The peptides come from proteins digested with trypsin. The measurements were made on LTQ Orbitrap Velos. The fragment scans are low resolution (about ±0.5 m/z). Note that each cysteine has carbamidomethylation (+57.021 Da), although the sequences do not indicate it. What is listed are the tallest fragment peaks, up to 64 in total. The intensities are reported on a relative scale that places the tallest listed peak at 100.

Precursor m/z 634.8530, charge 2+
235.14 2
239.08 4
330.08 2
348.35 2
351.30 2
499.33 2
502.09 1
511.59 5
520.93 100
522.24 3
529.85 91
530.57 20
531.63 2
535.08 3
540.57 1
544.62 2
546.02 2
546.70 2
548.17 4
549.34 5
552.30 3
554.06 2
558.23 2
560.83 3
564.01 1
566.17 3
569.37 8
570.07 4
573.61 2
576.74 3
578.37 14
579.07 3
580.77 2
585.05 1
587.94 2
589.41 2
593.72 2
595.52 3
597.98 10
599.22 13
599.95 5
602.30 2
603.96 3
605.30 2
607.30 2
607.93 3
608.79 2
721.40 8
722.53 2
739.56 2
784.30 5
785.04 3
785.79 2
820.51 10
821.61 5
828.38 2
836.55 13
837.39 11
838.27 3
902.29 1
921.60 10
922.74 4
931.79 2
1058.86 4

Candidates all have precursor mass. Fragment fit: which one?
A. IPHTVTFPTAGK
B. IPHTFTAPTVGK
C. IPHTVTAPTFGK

C (IPHTVTAPTFGK).

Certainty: very strong, 99%
Annotation:
- 520.93: y10-H2O++
- 529.85: y10++
- 549.34: y5
- 578.37: y11++
- 721.40: y7
- 722.53: y7 13C
- 820.51: y8
- 821.61: y8 13C
- 921.60: y9
- 922.74: y9 13C